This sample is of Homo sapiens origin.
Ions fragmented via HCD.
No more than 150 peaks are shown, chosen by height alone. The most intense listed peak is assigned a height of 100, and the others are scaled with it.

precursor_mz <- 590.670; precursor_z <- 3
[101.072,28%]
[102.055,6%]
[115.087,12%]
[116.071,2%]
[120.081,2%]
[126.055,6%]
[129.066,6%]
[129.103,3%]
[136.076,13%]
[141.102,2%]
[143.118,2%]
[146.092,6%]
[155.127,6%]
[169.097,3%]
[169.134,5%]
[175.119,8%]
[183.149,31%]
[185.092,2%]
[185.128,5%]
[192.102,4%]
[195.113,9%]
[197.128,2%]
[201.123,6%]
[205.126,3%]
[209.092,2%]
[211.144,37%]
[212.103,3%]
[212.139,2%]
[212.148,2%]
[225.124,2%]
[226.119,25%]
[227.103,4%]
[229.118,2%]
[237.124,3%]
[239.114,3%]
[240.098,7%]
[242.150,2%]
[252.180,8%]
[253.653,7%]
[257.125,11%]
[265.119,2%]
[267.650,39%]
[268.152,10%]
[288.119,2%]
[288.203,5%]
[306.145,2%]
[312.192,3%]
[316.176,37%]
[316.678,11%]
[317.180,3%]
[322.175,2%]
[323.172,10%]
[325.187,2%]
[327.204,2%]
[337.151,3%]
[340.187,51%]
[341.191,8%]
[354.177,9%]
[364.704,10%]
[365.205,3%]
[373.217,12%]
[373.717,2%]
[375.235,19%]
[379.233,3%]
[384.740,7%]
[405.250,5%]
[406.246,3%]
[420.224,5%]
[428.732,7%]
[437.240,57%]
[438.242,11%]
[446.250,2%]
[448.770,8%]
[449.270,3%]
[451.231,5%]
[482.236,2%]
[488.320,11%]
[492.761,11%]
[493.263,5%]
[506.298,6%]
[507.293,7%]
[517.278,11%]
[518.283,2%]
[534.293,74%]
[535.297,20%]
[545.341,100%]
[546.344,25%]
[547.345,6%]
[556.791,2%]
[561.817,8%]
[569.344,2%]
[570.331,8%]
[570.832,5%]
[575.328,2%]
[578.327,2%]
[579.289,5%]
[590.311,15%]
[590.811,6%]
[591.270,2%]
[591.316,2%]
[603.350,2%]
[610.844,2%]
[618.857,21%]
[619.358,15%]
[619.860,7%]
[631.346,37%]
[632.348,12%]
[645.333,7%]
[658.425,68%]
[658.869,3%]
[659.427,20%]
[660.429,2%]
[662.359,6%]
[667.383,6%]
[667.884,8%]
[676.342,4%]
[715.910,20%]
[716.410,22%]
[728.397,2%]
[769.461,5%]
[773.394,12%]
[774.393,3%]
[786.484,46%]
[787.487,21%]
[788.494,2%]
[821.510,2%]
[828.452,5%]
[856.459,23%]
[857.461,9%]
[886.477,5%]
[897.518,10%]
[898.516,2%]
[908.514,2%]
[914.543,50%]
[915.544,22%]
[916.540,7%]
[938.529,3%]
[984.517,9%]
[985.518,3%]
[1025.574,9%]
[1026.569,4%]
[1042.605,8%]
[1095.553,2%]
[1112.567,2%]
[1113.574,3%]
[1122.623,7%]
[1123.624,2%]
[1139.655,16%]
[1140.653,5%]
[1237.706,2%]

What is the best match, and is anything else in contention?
{"PLEPPPPQQQLGLSLR": "99%"}

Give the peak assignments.
175.119 is y1+, 288.203 is y2+, 375.235 is y3+, 488.320 is y4+, 545.341 is y5+, 658.425 is y6+, 786.484 is y7+, 914.543 is y8+, 1042.605 is y9+, 1139.655 is y10+, 570.331 is y10++, 618.857 is y11++, 667.383 is y12++, 715.910 is y13++, 211.144 is b2+, 340.187 is b3+, 437.240 is b4+, 534.293 is b5+, 631.346 is b6+, 728.397 is b7+, 856.459 is b8+, 984.517 is b9+, 1112.567 is b10+, 769.461 is y7-NH3+, 384.740 is y7-H2O++, 897.518 is y8-NH3+, 448.770 is y8-H2O++, 1025.574 is y9-NH3+, 1122.623 is y10-NH3+, 561.817 is y10-NH3++, 658.869 is y12-NH3++, 322.175 is b3-H2O+, 1095.553 is b10-NH3+, 183.149 is a2+, 312.192 is a3+, 506.298 is a5+, 603.350 is a6+, 195.113 is int PP, 201.123 is int LS, 209.092 is int EP-H2O, 226.119 is int PQ, 227.103 is int EP, 242.150 is int QL, 257.125 is int QQ, 323.172 is int PPQ, 354.177 is int PQQ, 420.224 is int PPPQ, 451.231 is int PPQQ, 482.236 is int PQQQ, 517.278 is int PPPPQ, 579.289 is int PPQQQ, 645.333 is int PPPPQQ, 676.342 is int PPPQQQ, 101.072 is immonium Q, 102.055 is immonium E, 212.148 is b2+ isotope, 341.191 is b3+ isotope, 438.242 is b4+ isotope, 449.270 is y8-H2O++ isotope, 518.283 is int PPPPQ isotope, 535.297 is b5+ isotope, 546.344 is y5+ isotope, 547.345 is y5+ 2nd isotope, 570.832 is y10++ isotope, 619.358 is y11++ isotope, 619.860 is y11++ 2nd isotope, 632.348 is b6+ isotope, 659.427 is y6+ isotope, 660.429 is y6+ 2nd isotope, 667.884 is y12++ isotope, 716.410 is y13++ isotope, 787.487 is y7+ isotope, 788.494 is y7+ 2nd isotope, 857.461 is b8+ isotope, 898.516 is y8-NH3+ isotope, 915.544 is y8+ isotope, 916.540 is y8+ 2nd isotope, 985.518 is b9+ isotope, 1026.569 is y9-NH3+ isotope, 1113.574 is b10+ isotope, 1123.624 is y10-NH3+ isotope, 1140.653 is y10+ isotope

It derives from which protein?
Death-inducer obliterator 1 (DIDO1, Q9BTC0), residues 47 to 62.

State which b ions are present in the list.
b2, b3, b4, b5, b6, b7, b8, b9 and b10.

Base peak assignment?
At m/z 545.341 the ion is y5+, which denotes the last 5 residues (GLSLR), charge 1+.